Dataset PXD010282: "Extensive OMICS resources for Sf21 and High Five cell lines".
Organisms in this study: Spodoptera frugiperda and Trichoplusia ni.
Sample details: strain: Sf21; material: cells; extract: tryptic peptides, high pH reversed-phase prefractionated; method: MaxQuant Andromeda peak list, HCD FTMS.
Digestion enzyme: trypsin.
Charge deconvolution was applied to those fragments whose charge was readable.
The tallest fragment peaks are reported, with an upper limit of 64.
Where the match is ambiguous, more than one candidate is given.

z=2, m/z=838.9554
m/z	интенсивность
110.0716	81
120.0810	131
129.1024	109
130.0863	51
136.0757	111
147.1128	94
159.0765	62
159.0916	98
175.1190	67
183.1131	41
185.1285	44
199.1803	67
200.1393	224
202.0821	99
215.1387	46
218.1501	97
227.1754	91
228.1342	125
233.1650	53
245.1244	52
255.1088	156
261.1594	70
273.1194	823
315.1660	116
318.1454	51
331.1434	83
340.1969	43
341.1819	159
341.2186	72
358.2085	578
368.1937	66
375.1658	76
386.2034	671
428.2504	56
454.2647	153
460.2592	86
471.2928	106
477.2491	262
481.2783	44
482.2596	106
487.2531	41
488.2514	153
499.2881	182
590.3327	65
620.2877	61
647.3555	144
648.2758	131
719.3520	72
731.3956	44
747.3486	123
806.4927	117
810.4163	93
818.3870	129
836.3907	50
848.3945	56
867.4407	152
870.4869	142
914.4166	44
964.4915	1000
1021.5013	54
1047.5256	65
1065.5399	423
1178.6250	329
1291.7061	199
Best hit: ASNIIITPGYGLC[Carbamidomethyl]VAK (almost certain, 99%)
Modifications: carbamidomethylation on C13
Monoisotopic mass: 1675.8967 Da
Precursor error: -0.3 ppm
Share of listed intensity explained: 78%
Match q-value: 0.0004
Measured neutral mass: 1675.896 Da
Stretches of unproven order: A1-S2, C13-V14
Peak identities:
129.1024: y1-H2O
130.0863: y1-NH3
136.0757: imm Y
147.1128: y1
159.0765: b2
199.1803: internal II-CO
200.1393: y2-H2O
202.0821: internal SN
215.1387: internal IT
218.1501: y2
227.1754: internal II
228.1342: internal NI
245.1244: a3
255.1088: b3-H2O
273.1194: b3
315.1660: internal SNI
318.1454: internal PGY
331.1434: internal GLC[Carbamidomethyl]
341.2186: internal NII
358.2085: a4
368.1937: b4-H2O
375.1658: internal PGYG
386.2034: b4
428.2504: internal SNII
471.2928: a5
477.2491: y4
481.2783: b5-H2O
482.2596: b5-NH3
488.2514: internal PGYGL
499.2881: b5
590.3327: y5
647.3555: y6
810.4163: y7
867.4407: y8
964.4915: y9
1047.5256: y10-H2O
1065.5399: y10
1178.6250: y11
1291.7061: y12